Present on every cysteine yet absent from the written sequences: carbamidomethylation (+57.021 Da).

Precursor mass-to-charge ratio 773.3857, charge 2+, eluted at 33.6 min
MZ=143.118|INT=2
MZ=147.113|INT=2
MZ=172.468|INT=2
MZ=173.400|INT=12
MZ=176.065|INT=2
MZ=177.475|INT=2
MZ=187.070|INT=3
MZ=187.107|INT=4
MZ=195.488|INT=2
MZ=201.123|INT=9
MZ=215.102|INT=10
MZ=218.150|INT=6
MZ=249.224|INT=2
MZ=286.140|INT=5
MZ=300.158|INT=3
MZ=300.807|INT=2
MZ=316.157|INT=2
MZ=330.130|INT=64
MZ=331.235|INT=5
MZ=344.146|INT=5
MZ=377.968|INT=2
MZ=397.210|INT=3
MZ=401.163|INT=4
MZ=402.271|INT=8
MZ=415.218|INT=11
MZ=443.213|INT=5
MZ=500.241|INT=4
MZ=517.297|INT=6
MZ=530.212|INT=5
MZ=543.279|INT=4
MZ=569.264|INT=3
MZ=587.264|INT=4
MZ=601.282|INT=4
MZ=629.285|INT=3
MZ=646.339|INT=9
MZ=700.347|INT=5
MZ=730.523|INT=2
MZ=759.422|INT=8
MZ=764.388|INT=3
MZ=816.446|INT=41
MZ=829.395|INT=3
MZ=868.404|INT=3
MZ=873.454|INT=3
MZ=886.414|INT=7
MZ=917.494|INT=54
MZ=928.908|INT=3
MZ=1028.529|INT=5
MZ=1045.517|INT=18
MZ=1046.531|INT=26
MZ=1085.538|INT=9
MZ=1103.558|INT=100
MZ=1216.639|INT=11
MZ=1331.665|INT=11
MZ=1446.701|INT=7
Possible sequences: {"VDDLGETGLEDAIAK": "99%"}
Formula: C65H108N16O27
Monoisotopic mass: 1544.7570 Da
Precursor mass error: -0.1 ppm
Intensity explained: 82%
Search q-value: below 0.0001
Protein match: 30S ribosomal protein S1 (rpsA, A0A0D8FSJ1)
Peptide ends: one end was not made by the enzyme
Order not shown by the fragments: none
Labelled peaks:
y1: 147.113
y2: 218.150
y3: 331.235
y4: 402.271
y5: 517.297
y6: 646.339
y7: 759.422
y8: 816.446
y9: 917.494
y10: 1046.531
y11: 1103.558
y12: 1216.639
y13: 1331.665
y14: 1446.701
b2: 215.102
b3: 330.130
b4: 443.213
b5: 500.241
y2-NH3: 201.123
y10-H2O: 1028.529
y11-H2O: 1085.538
y11-H2O(2+): 543.279
a2: 187.107
a4: 415.218
precursor-H2O(2+): 764.388
internal GE: 187.070
internal DLG: 286.140
internal LGE: 300.158
internal DDL: 344.146
internal DDLG: 401.163

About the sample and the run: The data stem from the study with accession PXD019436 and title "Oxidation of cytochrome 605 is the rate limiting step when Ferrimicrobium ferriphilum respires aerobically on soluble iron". Biological source: Ferrimicrobium acidiphilum DSM 19497. Digestion protease: trypsin. Acquisition: HCD on Orbitrap Fusion.